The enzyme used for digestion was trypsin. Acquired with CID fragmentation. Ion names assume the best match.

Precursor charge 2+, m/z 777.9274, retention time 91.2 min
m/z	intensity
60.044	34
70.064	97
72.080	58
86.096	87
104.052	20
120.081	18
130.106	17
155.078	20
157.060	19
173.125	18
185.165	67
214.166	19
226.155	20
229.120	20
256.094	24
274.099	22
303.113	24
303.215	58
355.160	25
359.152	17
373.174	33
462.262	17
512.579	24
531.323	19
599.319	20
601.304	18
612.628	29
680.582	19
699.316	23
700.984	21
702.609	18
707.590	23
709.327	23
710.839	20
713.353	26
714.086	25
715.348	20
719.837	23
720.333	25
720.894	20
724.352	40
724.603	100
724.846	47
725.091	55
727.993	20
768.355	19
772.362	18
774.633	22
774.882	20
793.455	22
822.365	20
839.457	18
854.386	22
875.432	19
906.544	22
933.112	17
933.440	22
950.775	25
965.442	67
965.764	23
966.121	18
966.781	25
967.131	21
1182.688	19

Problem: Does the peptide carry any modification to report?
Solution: None to report.

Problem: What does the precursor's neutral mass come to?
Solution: Taking the proton mass 1.00728 off the m/z and then multiplying by 2 gives 1553.840 Da.

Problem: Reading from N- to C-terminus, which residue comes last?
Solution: The residue is arginine (R).

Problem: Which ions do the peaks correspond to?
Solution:
mz,ion
60.044,immonium S
72.080,immonium V
86.096,immonium L/I
256.094,b3-H2O
274.099,b3
303.215,y2
355.160,b4-H2O
373.174,b4
531.323,y4
793.455,y6
906.544,y7
1182.688,y9

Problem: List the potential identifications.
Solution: {"DASVYLLYVLDKR": "99%"}

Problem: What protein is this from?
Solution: Universal stress protein (uspA, I3R6W5), residues 30 to 42.

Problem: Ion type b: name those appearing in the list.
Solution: b3 and b4.